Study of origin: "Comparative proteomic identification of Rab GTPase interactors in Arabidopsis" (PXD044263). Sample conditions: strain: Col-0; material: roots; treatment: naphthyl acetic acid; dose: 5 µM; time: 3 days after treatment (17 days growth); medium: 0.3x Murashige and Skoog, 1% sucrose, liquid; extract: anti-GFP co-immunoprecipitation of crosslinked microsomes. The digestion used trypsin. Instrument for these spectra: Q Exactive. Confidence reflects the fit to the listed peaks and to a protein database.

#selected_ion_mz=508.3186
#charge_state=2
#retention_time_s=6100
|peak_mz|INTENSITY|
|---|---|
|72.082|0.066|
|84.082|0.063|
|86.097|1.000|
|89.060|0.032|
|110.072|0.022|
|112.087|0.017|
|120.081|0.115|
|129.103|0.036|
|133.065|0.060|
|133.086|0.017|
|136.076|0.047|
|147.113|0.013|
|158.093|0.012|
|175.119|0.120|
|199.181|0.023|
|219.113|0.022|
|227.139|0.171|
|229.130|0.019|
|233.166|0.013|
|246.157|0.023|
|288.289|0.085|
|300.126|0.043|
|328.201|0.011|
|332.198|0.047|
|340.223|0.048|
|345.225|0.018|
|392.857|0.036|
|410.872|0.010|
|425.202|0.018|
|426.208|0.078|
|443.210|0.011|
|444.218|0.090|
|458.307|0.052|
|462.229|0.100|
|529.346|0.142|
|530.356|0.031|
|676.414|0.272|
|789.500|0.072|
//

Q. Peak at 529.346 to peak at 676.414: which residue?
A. Gap of 147.068 observed, consistent with residue mass 147.068 for phenylalanine (F).

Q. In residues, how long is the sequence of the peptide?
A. It has 9 residues.

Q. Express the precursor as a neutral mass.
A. 1014.623 Da, found by subtracting 1.00728 from the m/z and multiplying the difference by 2.

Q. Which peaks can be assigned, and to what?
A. y1 = 175.12, y2 = 246.16, y3 = 345.23, y4 = 458.31, y5 = 529.35, y6 = 676.41, y7 = 789.50, b2 = 227.14, b3 = 340.22, y1-NH3 = 158.09, y2-NH3 = 229.13, y3-NH3 = 328.20, int. FA = 219.11, int. IFA = 332.20, imm(V) = 72.08, imm(L/I) = 86.10, imm(R-NH3) = 112.09, imm(F) = 120.08

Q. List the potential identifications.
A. (+42.01)-AIIFALVAR
Match confidence: 99%
Close rivals: none close

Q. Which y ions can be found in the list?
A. y1, y2, y3, y4, y5, y6 and y7.

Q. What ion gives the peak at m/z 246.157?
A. The identity of the m/z 246.157 peak is y2: the last 2 residues (AR), charge 1+.